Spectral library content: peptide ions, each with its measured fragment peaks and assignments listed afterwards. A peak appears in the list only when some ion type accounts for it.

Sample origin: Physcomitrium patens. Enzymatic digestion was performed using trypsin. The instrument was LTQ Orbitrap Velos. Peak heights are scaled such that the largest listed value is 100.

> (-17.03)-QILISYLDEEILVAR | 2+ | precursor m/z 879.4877
246.156 ... 2 y2+
338.207 ... 5 b3+
345.223 ... 1 y3+
423.296 ... 2 a4+
451.290 ... 3 b4+
458.307 ... 2 y4+
520.312 ... 4 b5-H2O+
538.323 ... 2 b5+
571.387 ... 3 y5+
700.435 ... 3 y6+
829.477 ... 10 y7+
944.506 ... 33 y8+
1057.588 ... 41 y9+
1220.646 ... 35 y10+
1307.683 ... 100 y11+
Conf.: 0.99

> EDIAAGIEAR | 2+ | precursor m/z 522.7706
175.119 ... 3 y1+
217.082 ... 1 a2+
227.066 ... 3 b2-H2O+
245.077 ... 7 b2+
246.156 ... 4 y2+
340.150 ... 7 b3-H2O+
358.160 ... 4 b3+
375.199 ... 4 y3+
411.188 ... 5 b4-H2O+
482.222 ... 1 b5-H2O+
488.284 ... 5 y4+
528.282 ... 3 y5-NH3+
545.304 ... 51 y5+
616.341 ... 62 y6+
687.379 ... 100 y7+
800.464 ... 27 y8+
915.484 ... 5 y9+
Conf.: 0.99

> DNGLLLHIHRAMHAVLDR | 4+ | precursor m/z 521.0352
175.118 ... 3 y1+
230.077 ... 2 b2+
251.150 ... 2 int LH
284.196 ... 1 int GLL
287.098 ... 2 b3+
364.232 ... 3 int LLH
403.229 ... 6 y3+
440.239 ... 1 y11+++
477.321 ... 1 int LLLH
502.297 ... 7 y4+
573.336 ... 10 y5+
594.802 ... 2 y10-NH3++
651.345 ... 3 y11-NH3++
710.390 ... 5 y6+
746.384 ... 3 b7-NH3+
1068.571 ... 6 y9+
1205.629 ... 39 y10+
1318.711 ... 59 y11+
1455.771 ... 100 y12+
1568.854 ... 49 y13+
1681.938 ... 39 y14+
1795.024 ... 7 y15+
1852.050 ... 24 y16+
Conf.: 0.99